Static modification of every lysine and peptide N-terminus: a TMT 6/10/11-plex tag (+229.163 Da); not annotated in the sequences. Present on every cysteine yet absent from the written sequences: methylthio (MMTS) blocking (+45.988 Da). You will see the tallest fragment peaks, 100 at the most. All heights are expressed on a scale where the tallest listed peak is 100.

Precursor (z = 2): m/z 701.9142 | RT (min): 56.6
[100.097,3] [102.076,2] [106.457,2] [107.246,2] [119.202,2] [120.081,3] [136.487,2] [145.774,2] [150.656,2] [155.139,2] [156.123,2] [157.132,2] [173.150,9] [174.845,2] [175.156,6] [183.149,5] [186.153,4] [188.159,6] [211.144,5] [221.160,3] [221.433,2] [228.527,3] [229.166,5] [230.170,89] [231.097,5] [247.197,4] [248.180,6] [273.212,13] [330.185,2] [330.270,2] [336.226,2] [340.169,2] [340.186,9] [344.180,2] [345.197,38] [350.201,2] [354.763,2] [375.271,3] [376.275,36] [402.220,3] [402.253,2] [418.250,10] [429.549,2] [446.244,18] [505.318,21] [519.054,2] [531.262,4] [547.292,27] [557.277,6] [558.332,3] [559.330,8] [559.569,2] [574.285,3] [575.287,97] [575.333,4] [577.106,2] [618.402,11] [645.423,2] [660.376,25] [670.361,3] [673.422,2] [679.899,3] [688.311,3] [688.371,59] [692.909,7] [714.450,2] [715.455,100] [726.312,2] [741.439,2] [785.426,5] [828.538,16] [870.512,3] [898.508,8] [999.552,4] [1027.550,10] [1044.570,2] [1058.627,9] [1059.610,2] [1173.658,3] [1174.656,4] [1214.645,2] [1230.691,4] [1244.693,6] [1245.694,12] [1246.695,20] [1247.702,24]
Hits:
  DTELPLEK | 99%
Mass error: +1.3 ppm | Intensity explained: 73% | Cleavages seen: 7 of 7 | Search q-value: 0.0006 | Protein's organism: Oryctolagus cuniculus | Measured neutral mass: 1401.814 Da | Stretches of unproven order: none
Fragment assignments: 715.455 -> y4, 575.287 -> b3, 230.170 -> whole tag, 688.371 -> b4, 345.197 -> b1, 376.275 -> y1, 547.292 -> a3, 660.376 -> a4, 505.318 -> y2, 446.244 -> b2, 828.538 -> y5, 618.402 -> y3, 418.250 -> a2, 1027.550 -> b7, 340.186 -> int(ELP), 1058.627 -> y7, 898.508 -> b6, 692.909 -> p-H2O++, 557.277 -> b3-H2O, 183.149 -> int(LP-CO), 785.426 -> b5, 231.097 -> int(TE), 211.144 -> int(LP), 999.552 -> a7, 870.512 -> a6, 670.361 -> b4-H2O, 344.180 -> int(TEL)

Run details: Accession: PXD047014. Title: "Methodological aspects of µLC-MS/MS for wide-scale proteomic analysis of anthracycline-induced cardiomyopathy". The biological material was derived from Oryctolagus cuniculus. Peptides were produced with trypsin as the protease. Instrument and fragmentation method: Q Exactive, HCD.